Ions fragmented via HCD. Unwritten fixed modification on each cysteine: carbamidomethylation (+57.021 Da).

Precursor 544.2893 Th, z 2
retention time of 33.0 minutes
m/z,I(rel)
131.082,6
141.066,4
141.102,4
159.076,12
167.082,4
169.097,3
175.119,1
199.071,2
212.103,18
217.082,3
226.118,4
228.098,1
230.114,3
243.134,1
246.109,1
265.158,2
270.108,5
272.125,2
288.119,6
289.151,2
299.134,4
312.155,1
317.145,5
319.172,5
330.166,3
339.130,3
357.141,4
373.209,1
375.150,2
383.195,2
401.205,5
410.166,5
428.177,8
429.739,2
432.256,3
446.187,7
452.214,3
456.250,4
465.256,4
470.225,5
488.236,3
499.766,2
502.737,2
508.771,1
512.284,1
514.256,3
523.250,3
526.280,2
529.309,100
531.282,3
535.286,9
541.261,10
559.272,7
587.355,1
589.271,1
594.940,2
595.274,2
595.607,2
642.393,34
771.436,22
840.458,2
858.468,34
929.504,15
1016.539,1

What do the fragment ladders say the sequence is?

Charge 2+ and m/z 544.2893 put the neutral mass of the precursor at 1086.564 Da.

Reading from the C-terminal end, the y series starts at water plus a proton (19.018):
y1 175.119: +156.101 = R
y3 319.172: +144.053 = a gap that may be G + S (this step gives no order)
y4 432.256: +113.084 = L/I
y5 529.309: +97.053 = P
y6 642.393: +113.084 = L/I
y7 771.436: +129.043 = E
y8 858.468: +87.032 = S
y9 929.504: +71.036 = A
y10 1016.539: +87.035 = S
Whole peptide (MH+) minus the last y ion: 71.03 = A

b series from the N-terminal end, starting value H+ (1.007):
b2 159.076: +158.069 = a gap that may be A + S, or G + T (this step gives no order)
b3 230.114: +71.038 = A
b4 317.145: +87.031 = S
b5 446.187: +129.042 = E
b6 559.272: +113.085 = L/I

So far the sequence reads ASASELPL<144.053>R, with masses in place of the unread parts. Read L as L or I.

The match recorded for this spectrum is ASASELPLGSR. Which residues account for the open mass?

144.053 Da is GS, whose residues add up to 144.053.
Total: 1086.567 Da calculated, 1086.564 Da from the precursor.

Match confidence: confident
Annotation: 131.082 (a2); 141.066 (b2-18); 159.076 (b2); 175.119 (y1); 199.071 (int SE-18); 212.103 (b3-18); 217.082 (int SE); 228.098 (int SAS-18); 230.114 (b3); 243.134 (int EL); 246.109 (int SAS); 265.158 (y5^2+); 270.108 (int ASE-18); 288.119 (int ASE); 289.151 (a4); 299.134 (b4-18); 312.155 (int SEL-18); 317.145 (b4); 319.172 (y3); 330.166 (int SEL); 375.150 (int SASE); 401.205 (int ASEL); 428.177 (b5-18); 429.739 (y8^2+); 432.256 (y4); 446.187 (b5); 456.250 (y9-18^2+); 465.256 (y9^2+); 499.766 (y10-18^2+); 508.771 (y10^2+); 512.284 (y5-17); 529.309 (y5); 535.286 (parent-18^2+); 541.261 (b6-18); 559.272 (b6); 642.393 (y6); 771.436 (y7); 840.458 (y8-18); 858.468 (y8); 929.504 (y9); 1016.539 (y10)